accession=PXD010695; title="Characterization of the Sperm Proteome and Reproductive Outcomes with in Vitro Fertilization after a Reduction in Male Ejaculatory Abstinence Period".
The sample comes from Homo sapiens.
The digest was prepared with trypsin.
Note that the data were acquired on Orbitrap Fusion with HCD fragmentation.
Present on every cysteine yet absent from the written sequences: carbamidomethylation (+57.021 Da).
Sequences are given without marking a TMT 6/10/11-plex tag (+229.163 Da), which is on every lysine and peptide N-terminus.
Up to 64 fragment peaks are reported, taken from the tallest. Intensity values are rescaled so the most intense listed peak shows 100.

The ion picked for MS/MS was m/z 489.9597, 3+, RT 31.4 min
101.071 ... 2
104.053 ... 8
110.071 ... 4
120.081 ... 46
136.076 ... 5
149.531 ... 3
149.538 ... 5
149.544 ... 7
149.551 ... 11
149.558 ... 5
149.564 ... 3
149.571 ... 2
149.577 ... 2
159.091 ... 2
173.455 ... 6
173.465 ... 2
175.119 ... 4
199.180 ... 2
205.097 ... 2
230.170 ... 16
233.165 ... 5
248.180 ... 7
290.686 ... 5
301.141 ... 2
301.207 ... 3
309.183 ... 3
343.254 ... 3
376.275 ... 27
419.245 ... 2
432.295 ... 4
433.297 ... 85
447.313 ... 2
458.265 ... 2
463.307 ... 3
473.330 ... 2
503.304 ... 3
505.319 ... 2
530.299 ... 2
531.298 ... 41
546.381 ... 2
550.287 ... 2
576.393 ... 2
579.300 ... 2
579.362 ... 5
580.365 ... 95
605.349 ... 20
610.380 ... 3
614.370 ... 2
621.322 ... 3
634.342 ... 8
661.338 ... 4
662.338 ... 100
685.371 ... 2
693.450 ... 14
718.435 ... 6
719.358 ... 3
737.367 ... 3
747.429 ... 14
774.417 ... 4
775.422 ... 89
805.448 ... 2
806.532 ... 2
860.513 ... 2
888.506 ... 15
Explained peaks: 376.28 y1, 433.30 y2, 580.37 y3, 290.69 y3++, 693.45 y4, 806.53 y5, 301.21 b1, 531.30 b3, 662.34 b4, 775.42 b5, 888.51 b6, 503.30 a3, 634.34 a4, 747.43 a5, 860.51 a6, 205.10 FG internal, 104.05 imm(M), 120.08 imm(F), 230.17 tag ion
What it could be:
#1 ATEMLIFGK [confident, 99%]
Modifications: only the fixed ones
Molecular formula: C62[13C]8H116N12[15N]2O17S
Calculated mass: 1466.8573 Da
Backbone bonds with an ion: 7 of 8
Species: Homo sapiens
Observed mass: 1466.857 Da